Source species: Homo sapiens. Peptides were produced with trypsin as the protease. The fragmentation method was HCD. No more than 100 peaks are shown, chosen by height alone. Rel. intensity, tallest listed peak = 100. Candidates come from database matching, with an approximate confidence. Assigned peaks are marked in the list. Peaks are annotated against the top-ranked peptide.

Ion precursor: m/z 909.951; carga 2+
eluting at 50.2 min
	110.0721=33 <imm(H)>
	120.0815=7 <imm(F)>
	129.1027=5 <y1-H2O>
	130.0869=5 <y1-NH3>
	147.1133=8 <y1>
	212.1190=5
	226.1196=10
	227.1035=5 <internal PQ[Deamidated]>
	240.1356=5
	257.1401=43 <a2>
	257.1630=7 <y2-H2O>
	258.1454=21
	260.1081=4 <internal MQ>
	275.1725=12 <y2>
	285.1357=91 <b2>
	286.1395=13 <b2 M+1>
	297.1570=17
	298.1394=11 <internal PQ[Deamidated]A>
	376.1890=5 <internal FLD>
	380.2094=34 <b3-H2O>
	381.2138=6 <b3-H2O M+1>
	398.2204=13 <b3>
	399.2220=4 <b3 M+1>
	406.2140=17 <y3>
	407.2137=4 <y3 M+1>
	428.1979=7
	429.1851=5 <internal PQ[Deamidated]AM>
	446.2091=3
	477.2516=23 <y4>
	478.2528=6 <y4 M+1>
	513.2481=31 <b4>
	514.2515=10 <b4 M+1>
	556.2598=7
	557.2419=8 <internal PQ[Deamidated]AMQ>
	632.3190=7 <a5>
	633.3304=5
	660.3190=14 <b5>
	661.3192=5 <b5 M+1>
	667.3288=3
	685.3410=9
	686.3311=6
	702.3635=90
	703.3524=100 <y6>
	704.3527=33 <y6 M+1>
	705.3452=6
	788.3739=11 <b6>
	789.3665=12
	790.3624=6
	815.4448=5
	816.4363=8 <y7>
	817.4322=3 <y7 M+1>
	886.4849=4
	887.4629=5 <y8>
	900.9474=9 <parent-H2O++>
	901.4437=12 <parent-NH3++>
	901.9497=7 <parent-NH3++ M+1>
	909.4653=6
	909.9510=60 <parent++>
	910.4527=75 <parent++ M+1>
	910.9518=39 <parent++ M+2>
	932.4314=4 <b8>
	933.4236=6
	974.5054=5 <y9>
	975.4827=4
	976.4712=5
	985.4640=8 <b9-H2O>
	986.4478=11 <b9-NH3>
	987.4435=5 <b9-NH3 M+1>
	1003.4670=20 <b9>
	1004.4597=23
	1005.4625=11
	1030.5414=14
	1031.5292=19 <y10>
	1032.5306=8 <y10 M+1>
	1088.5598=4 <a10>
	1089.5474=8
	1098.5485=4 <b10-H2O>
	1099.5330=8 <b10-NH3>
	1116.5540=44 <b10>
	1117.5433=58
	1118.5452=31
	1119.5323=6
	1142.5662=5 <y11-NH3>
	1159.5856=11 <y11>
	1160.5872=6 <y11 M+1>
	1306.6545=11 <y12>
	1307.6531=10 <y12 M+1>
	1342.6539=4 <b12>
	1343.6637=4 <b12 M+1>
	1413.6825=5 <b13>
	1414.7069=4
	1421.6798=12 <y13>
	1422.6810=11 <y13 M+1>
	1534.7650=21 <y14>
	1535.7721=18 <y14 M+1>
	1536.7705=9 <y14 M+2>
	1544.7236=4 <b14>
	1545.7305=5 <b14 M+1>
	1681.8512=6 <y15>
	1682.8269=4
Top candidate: HFLDFQGSAIPQ[Deamidated]AMQK (0.98)
Chemical formula: C82H123N21O24S; From protein: Prostaglandin reductase 3 (PTGR3, Q8N4Q0); Position in protein: 20-35; Organism: Homo sapiens; Order not fixed by the main ion series: P11-Q12